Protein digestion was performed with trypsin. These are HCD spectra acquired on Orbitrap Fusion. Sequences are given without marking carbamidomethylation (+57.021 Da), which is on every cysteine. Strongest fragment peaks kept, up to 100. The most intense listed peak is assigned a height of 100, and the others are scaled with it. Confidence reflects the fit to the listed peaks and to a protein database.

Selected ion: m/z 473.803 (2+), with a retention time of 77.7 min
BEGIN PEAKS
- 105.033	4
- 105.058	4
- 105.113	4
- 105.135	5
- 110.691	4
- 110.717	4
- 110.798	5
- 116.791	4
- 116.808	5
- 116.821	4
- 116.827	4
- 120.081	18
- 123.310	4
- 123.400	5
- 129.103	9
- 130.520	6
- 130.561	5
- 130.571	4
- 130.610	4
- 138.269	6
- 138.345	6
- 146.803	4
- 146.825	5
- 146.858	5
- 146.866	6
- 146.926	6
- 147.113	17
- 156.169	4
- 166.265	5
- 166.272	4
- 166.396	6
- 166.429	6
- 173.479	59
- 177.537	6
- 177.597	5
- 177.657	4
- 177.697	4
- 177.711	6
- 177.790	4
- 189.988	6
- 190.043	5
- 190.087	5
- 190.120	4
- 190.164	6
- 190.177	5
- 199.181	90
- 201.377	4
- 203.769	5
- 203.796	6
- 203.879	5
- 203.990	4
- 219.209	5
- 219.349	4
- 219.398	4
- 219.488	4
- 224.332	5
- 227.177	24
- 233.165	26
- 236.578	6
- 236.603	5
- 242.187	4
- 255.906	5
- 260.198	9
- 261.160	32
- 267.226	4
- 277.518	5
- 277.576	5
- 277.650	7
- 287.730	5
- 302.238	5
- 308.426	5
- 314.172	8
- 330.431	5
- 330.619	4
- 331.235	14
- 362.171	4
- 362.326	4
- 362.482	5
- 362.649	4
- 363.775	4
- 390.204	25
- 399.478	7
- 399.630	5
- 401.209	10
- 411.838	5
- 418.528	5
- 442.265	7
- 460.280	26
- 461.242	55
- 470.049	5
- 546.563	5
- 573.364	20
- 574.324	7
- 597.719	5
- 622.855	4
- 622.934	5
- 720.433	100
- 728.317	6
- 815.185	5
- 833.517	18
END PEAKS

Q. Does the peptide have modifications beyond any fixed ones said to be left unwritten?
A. None.

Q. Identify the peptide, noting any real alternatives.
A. IIFIEAIK (confidence 0.99)

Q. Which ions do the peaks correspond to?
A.
720.433	y6
199.181	a2
461.242	FIEA internal
460.280	y4
390.204	FIE internal
227.177	b2
573.364	y5
120.081	Imm-F
833.517	y7
147.113	y1
331.235	y3
129.103	y1-H2O
260.198	y2
314.172	IEA internal
442.265	y4-H2O
242.187	y2-H2O

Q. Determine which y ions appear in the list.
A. y1, y2, y3, y4, y5, y6 and y7.

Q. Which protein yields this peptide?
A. Response receiver domain-containing protein (DVU_1748, Q72B88), residues 466 to 473.

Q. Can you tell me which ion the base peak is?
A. At m/z 720.433 the ion is y6, which denotes the last 6 residues (FIEAIK), charge 1+.